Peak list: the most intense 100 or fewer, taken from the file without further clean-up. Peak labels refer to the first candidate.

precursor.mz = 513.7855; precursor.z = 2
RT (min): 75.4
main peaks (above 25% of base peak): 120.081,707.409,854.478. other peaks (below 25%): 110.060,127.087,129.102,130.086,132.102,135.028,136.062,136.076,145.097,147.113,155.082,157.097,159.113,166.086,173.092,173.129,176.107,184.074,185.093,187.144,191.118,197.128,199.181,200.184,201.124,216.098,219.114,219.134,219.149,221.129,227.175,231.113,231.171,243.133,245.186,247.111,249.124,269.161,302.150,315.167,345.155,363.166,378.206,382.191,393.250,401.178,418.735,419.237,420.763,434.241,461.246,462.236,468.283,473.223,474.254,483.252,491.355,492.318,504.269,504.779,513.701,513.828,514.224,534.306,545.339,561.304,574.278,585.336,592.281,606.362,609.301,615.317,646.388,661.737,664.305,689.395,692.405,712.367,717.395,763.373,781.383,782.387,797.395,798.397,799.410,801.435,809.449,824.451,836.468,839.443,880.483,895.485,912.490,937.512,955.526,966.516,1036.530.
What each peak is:
147.113	y1+
393.250	y3+
492.318	y4+
606.362	y5+
707.409	y6+
854.478	y7+
955.526	y8+
173.092	b2+
781.383	b7+
129.102	y1-H2O+
130.086	y1-NH3+
689.395	y6-H2O+
836.468	y7-H2O+
418.735	y7-H2O++
937.512	y8-H2O+
155.082	b2-H2O+
302.150	b3-H2O+
763.373	b7-H2O+
145.097	a2+
504.779	p-H2O++
216.098	TN internal
221.129	TF-CO internal
231.113	TF-H2O internal
249.124	TF internal
315.167	TNV internal
345.155	FTN-H2O internal
363.166	FTN internal
462.236	FTNV internal
120.081	Imm-F
782.387	b7+ iso1
Interpretation: ATFTNVFVK - secure, 99%
PTMs: none
Error: +1.8 ppm
Protein: Polyadenylate-binding protein 5 (PABPC5, Q96DU9)
Protein positions: 196-204
Organism: Homo sapiens

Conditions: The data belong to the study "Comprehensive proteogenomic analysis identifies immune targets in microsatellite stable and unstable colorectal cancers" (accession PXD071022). Species sampled: Homo sapiens. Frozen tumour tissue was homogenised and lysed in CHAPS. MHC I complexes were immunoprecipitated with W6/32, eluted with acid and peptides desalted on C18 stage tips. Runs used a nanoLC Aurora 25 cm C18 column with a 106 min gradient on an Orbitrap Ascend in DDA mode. Experimental condition: material: primary tumor tissue (colon); clinical group: gastrointestinal stromal tumor; extract: HLA class I peptides (W6/32 immunoprecipitation). Sample preparation did not include digestion with a protease. Note that the instrument was Orbitrap Ascend.